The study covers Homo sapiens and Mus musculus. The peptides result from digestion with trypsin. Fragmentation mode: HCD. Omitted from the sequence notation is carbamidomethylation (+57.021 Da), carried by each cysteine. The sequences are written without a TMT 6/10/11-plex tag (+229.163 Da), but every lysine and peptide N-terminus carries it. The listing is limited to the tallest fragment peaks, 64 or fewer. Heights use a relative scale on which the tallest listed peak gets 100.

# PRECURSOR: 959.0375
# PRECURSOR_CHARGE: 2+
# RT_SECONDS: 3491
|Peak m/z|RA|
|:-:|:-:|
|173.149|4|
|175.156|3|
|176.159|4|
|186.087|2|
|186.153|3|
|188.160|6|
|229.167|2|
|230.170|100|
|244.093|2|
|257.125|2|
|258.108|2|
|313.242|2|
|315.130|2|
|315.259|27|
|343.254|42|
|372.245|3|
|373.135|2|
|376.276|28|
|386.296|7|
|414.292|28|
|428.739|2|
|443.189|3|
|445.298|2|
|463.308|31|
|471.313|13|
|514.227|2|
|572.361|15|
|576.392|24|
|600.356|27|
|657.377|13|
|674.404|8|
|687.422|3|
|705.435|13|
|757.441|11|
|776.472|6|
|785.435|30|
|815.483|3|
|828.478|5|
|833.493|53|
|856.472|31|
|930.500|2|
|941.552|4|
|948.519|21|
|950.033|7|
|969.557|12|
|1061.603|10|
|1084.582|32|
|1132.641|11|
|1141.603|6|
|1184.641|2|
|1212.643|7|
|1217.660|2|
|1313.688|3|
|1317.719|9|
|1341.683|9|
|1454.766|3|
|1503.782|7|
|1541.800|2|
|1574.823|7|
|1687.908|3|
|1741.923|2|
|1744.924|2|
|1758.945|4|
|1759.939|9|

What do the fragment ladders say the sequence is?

Precursor m/z 959.0375 at 2+ works out to 1916.060 Da neutral mass.

Series: y; read from: C-terminus; start: water plus a proton (19.018):
y1 376.276: +357.258 = K(+229.16)
y2 463.308: +87.032 = S
y3 576.392: +113.084 = L/I
y4 705.435: +129.043 = E
y5 776.472: +71.037 = A
y6 833.493: +57.021 = G
y7 948.519: +115.026 = D
y8 1061.603: +113.084 = L/I
y9 1132.641: +71.038 = A
y11 1317.719: +185.078 = perhaps A + N, or G + Q (order unknown)
y 1503.782: +186.063 = perhaps W, or A + D, or E + G (order unknown)
y 1574.823: +71.041 = A
Interval from the last y ion to the full peptide (MH+): 342.24 = L/I with the terminal +229.16

b ions: N-terminus first, starting mass one proton (1.007):
b1 343.254: +342.247 = L/I with the terminal +229.16
b2 414.292: +71.038 = A
b3 471.313: +57.021 = G
b4 600.356: +129.043 = E
b5 657.377: +57.021 = G
b6 785.435: +128.058 = Q
b7 856.472: +71.037 = A
b8 969.557: +113.085 = L/I
b9 1084.582: +115.025 = D
b10 1141.603: +57.021 = G
b11 1212.643: +71.040 = A
b12 1341.683: +129.040 = E
b13 1454.766: +113.083 = L/I
b14 1541.800: +87.034 = S
From the last b ion to the whole peptide (MH+, less water): 357.26 = K(+229.16)

Assigned peptide LAGEGQAIDGAELSK, theoretical mass 1916.062 Da. The mass differences alone cannot distinguish L from I.

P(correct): 0.99
Ions assigned:
m/z 376.276: y1 +K
m/z 463.308: y2 +S
m/z 576.392: y3 +L
m/z 705.435: y4 +E
m/z 776.472: y5 +A
m/z 833.493: y6 +G
m/z 948.519: y7 +D
m/z 1061.603: y8 +I
m/z 1132.641: y9 +A
m/z 1317.719: y11 +GQ
m/z 1503.782: y13 +GE
m/z 1574.823: y14 +A
m/z 343.254: b1 +L
m/z 414.292: b2 +A
m/z 471.313: b3 +G
m/z 600.356: b4 +E
m/z 657.377: b5 +G
m/z 785.435: b6 +Q
m/z 856.472: b7 +A
m/z 969.557: b8 +I
m/z 1084.582: b9 +D
m/z 1141.603: b10 +G
m/z 1212.643: b11 +A
m/z 1341.683: b12 +E
m/z 1454.766: b13 +L
m/z 1541.800: b14 +S
m/z 445.298: y2-H2O
m/z 687.422: y4-H2O
m/z 815.483: y6-H2O
m/z 315.259: a1
m/z 386.296: a2
m/z 572.361: a4
m/z 757.441: a6
m/z 828.478: a7
m/z 1184.641: a11
m/z 1313.688: a12
m/z 950.033: precursor-H2O^2+
m/z 186.087: int(GQ)
m/z 244.093: int(GEG)
m/z 257.125: int(GQA)
m/z 258.108: int(AGE)
m/z 315.130: int(EGQ)
m/z 373.135: int(DGAE)
m/z 230.170: tag ion